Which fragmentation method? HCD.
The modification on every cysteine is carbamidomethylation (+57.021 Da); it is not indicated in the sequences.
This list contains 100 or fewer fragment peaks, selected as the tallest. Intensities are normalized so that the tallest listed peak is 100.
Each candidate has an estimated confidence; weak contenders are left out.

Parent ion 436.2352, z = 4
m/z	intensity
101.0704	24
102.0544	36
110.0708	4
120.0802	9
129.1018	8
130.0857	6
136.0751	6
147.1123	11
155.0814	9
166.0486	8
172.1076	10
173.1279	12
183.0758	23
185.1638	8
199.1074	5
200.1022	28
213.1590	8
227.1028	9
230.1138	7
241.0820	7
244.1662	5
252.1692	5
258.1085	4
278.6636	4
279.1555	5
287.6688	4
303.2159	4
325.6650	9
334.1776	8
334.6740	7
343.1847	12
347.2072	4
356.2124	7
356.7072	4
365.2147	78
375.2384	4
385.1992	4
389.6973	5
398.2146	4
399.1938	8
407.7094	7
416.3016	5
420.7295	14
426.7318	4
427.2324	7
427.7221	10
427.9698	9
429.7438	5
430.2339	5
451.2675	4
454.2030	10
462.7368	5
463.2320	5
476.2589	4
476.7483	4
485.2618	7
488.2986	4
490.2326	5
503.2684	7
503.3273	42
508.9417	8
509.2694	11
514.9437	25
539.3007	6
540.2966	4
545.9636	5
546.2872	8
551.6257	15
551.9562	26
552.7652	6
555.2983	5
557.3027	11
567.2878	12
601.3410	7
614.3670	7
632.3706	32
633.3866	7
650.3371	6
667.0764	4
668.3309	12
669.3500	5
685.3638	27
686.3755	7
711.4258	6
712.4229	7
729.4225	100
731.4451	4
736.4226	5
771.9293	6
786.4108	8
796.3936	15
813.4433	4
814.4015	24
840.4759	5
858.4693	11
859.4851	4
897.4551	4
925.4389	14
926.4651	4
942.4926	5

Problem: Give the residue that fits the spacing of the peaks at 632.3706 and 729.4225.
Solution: It works out to 97.0519, which fits proline (P) (residue mass 97.0528).

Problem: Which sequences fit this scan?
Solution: AQADRLTQEPESIRK
Confidence: 0.99

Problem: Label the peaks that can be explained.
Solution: 101.07 Imm-Q | 102.05 Imm-E | 129.10 y1-18 | 130.09 y1-17 | 147.11 y1 | 172.11 a2 | 183.08 b2-17 | 199.11 EP-28 internal | 200.10 b2 | 227.10 EP internal | 230.11 TQ internal | 252.17 y4^2 | 258.11 QE internal | 303.22 y2 | 356.21 y6-18^2 | 356.71 y6-17^2 | 365.21 y6^2 | 416.30 y3 | 420.73 y7-18^2 | 503.33 y4 | 514.94 y13^3 | 614.37 y5-18 | 632.37 y5 | 729.42 y6 | 858.47 y7

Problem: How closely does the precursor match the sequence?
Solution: -0.1 ppm, based on a calculated m/z of 436.2352.

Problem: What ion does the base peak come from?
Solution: mz=729.4225; ion=y6; description=the last 6 residues (PESIRK), charge 1+

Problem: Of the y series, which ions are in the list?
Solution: y1, y2, y3, y4, y5, y6, y7 and y13.